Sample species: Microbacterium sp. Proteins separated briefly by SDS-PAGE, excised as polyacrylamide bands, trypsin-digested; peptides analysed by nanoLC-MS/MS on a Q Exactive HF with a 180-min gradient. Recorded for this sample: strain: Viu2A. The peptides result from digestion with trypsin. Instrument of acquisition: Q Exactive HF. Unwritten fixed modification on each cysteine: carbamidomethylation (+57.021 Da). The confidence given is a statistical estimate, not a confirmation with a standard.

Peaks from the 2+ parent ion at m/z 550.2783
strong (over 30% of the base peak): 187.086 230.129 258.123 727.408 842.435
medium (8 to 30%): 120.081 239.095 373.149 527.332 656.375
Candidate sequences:
#1 AWDAEAPAIR (prob. 0.90)
Modifications: none | Molecular formula: C49H74N14O15 | Share of listed intensity explained: 72% | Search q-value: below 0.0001
Ions assigned:
* 230.129 = a2
* 258.123 = b2
* 373.149 = b3
* 527.332 = y5
* 656.375 = y6
* 727.408 = y7
* 842.435 = y8